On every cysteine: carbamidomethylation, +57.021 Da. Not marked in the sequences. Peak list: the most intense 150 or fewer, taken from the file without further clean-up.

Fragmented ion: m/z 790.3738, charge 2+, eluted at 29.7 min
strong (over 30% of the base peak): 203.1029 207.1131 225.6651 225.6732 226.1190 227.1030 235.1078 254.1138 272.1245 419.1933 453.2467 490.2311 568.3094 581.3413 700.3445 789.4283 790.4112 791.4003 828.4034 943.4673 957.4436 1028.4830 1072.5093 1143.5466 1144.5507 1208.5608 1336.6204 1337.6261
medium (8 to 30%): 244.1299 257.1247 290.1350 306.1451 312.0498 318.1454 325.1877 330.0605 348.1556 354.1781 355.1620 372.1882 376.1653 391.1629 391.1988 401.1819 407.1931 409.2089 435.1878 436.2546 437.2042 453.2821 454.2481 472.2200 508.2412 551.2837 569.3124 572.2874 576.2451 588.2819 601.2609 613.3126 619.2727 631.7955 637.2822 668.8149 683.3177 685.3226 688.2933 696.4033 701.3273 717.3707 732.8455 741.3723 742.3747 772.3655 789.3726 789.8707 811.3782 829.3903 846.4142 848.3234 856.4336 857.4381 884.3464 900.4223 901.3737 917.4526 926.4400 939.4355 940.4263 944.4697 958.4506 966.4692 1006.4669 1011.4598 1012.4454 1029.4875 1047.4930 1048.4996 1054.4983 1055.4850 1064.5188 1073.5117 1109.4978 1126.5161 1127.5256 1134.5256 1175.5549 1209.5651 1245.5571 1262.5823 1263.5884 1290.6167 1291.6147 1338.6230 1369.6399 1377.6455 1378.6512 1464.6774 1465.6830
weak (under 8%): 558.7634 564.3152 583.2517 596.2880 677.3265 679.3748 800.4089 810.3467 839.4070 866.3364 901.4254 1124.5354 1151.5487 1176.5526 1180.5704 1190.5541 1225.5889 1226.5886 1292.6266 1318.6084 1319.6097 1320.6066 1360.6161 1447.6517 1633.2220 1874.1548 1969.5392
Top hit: TTSFAESCKPVQQP [0.99]
Molecular formula: C67H106N18O24S; Error: -1.1 ppm; Share of listed intensity explained: 60%; Bonds covered: 12 of 13; Protein match: Glycogen synthase kinase-3 beta (GSK3B, P49841); Measured neutral mass: 1578.733 Da; Peptide ends: one end was not made by the enzyme; Order not shown by the fragments: none
Fragment matches: [(272.12, "b3-H2O"), (227.10, "y2-NH3"), (226.12, "y2-H2O"), (943.47, "y8"), (1336.62, "b12"), (203.10, "b2"), (568.31, "y5"), (1072.51, "y9"), (1143.55, "y10"), (207.11, "int SF-CO"), (453.25, "y4-H2O"), (490.23, "b5-H2O"), (1208.56, "b11"), (1144.55, "y10+i"), (419.19, "b4-H2O"), (1337.63, "b12+i"), (235.11, "int SF"), (257.12, "int QQ"), (325.19, "int PVQ"), (696.40, "y6"), (508.24, "b5"), (306.15, "int SFA"), (856.43, "y7"), (1073.51, "y9+i"), (244.13, "y2"), (944.47, "y8+i"), (1126.52, "y10-NH3"), (926.44, "y8-NH3"), (355.16, "y3-NH3"), (354.18, "y3-H2O"), (1290.62, "y11"), (619.27, "b6-H2O"), (290.14, "b3"), (1377.65, "y12"), (1012.45, "b9"), (637.28, "b6"), (551.28, "y5-NH3"), (732.85, "b13^2"), (1055.49, "y9-NH3"), (1209.57, "b11+i"), (453.28, "int KPVQ"), (1464.68, "b13"), (407.19, "int TSFA"), (1291.61, "y11+i"), (1465.68, "b13+i"), (372.19, "y3"), (1338.62, "b12+2i"), (409.21, "a4"), (435.19, "int SFAE"), (1378.65, "y12+i"), (1054.50, "y9-H2O"), (454.25, "y4-H2O+i"), (376.17, "int SCK"), (857.44, "y7+i"), (437.20, "b4"), (884.35, "b8"), (569.31, "y5+i"), (1109.50, "b10"), (668.81, "b12^2"), (1127.53, "y10-NH3+i"), (348.16, "int FAE"), (679.37, "y6-NH3"), (1319.61, "b12-H2O+i"), (839.41, "y7-NH3"), (1180.57, "a11"), (1318.61, "b12-H2O"), (1360.62, "y12-NH3"), (1190.55, "b11-H2O"), (1320.61, "b12-H2O+2i"), (866.34, "b8-H2O"), (1292.63, "y11+2i"), (1447.65, "b13-NH3")]

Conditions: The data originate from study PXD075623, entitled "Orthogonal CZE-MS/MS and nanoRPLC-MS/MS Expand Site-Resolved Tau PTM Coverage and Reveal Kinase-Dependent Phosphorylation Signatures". Species sampled: Homo sapiens. The sample: material: recombinant tau protein; treatment: GSK3β in vitro phosphorylation; tau isoform: 0N3R. Peptides were generated by digestion with trypsin. The instrument in this experiment was Orbitrap Exploris 480; ions were fragmented by HCD.